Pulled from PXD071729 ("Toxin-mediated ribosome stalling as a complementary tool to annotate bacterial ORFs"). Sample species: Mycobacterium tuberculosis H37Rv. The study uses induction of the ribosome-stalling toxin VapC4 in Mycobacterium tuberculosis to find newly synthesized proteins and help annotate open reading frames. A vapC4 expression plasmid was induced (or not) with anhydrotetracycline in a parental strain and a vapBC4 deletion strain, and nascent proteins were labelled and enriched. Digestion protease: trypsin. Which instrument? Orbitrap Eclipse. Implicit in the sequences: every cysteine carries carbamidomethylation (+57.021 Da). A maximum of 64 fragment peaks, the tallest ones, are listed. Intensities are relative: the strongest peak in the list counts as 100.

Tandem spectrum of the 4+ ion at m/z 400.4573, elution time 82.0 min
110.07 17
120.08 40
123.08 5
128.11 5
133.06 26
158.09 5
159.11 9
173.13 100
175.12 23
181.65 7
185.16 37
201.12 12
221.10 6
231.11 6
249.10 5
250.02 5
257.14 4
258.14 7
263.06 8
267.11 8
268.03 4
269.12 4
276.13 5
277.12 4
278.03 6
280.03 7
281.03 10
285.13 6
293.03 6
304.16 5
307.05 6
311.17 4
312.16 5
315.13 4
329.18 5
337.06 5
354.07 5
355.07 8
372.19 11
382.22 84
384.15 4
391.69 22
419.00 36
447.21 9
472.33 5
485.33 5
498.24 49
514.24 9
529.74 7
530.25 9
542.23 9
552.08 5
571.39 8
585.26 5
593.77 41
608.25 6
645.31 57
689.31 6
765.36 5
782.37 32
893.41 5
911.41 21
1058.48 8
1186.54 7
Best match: IVSIGAFEHFGHER
Reliability: high
Alternatives: -
Modifications: none
Mass error: -0.0 ppm
Matched intensity: 62%
Backbone bonds with an ion: 8 of 13
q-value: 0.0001
Neutral mass: 1597.800 Da
Peak annotations:
110.07 17 H immonium
120.08 40 F immonium
123.08 5 ?
128.11 5 ?
133.06 26 ?
158.09 5 y1-NH3
159.11 9 ?
173.13 100 int(SI-CO)
175.12 23 y1
181.65 7 ?
185.16 37 a2
201.12 12 int(SI)
221.10 6 ?
231.11 6 ?
249.10 5 int(EH-H2O)
250.02 5 ?
257.14 4 int(HF-CO)
258.14 7 int(SIG)
263.06 8 ?
267.11 8 int(EH)
268.03 4 ?
269.12 4 ?
276.13 5 int(GAF)
277.12 4 int(FE)
278.03 6 ?
280.03 7 ?
281.03 10 ?
285.13 6 int(HF)
293.03 6 ?
304.16 5 y2
307.05 6 ?
311.17 4 ?
312.16 5 ?
315.13 4 ?
329.18 5 int(SIGA)
337.06 5 ?
354.07 5 ?
355.07 8 ?
372.19 11 ?
382.22 84 ?
384.15 4 ?
391.69 22 y6 2+
419.00 36 ?
447.21 9 y7-H2O 2+
472.33 5 ?
485.33 5 ?
498.24 49 y4
514.24 9 ?
529.74 7 y8 2+
530.25 9 y8 2+ iso1
542.23 9 ?
552.08 5 ?
571.39 8 ?
585.26 5 y10-NH3 2+
593.77 41 y10 2+
608.25 6 ?
645.31 57 y5
689.31 6 ?
765.36 5 ?
782.37 32 y6
893.41 5 y7-H2O
911.41 21 y7
1058.48 8 y8
1186.54 7 y10